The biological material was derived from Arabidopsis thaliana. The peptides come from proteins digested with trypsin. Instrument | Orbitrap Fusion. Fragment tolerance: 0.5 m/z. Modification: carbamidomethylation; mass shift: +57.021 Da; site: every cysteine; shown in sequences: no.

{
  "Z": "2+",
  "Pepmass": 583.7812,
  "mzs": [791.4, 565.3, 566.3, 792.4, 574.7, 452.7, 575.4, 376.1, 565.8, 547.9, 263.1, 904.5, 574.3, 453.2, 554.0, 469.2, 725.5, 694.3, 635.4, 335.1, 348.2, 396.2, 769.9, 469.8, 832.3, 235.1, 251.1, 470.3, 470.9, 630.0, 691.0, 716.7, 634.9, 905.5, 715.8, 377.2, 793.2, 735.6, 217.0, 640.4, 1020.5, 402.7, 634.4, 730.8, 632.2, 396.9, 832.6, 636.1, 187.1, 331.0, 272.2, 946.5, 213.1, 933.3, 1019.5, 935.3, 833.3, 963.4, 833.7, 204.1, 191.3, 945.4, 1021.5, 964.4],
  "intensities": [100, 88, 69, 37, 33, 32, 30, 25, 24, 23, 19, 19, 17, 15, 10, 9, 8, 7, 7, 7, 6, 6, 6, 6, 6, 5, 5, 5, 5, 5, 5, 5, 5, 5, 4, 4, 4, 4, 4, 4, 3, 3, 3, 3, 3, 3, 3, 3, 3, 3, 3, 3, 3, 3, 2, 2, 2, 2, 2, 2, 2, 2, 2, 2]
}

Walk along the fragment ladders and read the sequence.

Precursor neutral mass is 1165.548 Da (m/z 583.7812, charge state 2+).

Stepping through the y ions from the C-terminus, beginning from water plus a proton (19.018):
y2 204.1: +185.1 = tentatively A + N, or G + K/Q, order unknown
y3 335.1: +131.0 = M
y(n) 694.3: +359.2 = a gap, left open
y(n) 791.4: +97.1 = P
y(n) 904.5: +113.1 = L/I
y(n) 1019.5: +115.0 = D
Interval from the last y ion to the full peptide (MH+): 147.1 = F

Beginning at a proton (1.007), read the b ions from the N-terminus:
b2 263.1: +262.1 = tentatively D + F, or D + M(+15.99), or M + M, or V + Y, order unknown
b3 376.1: +113.0 = L/I
b(n) 832.3: +456.2 = a gap, left open
b(n) 963.4: +131.1 = M
b(n) 1020.5: +57.1 = G
The last b ion falls 128.0 short of MH+ minus water, which corresponds to K/Q

Together the steps give FDLP[gap 359.2]MG(K/Q), with each open stretch written as its mass. Read L as L or I.

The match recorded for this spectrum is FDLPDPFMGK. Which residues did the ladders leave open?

359.2 = DPF (calculated 359.148)
Total: 1165.548 Da calculated, 1165.548 Da from the precursor.

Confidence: almost certain
Peaks accounted for:
y2-NH3: 187.1
y2: 204.1
a2: 235.1
b2: 263.1
y3: 335.1
a3: 348.2
b3: 376.1
b3 iso1: 377.2
y7++: 396.2
y8++: 452.7
parent-H2O++: 574.7
y6: 694.3
y7: 791.4
y7 iso1: 792.4
b7: 832.3
y8: 904.5
y8 iso1: 905.5
b8-H2O: 945.4
b8: 963.4
b8 iso1: 964.4
y9: 1019.5
b9: 1020.5
b9 iso1: 1021.5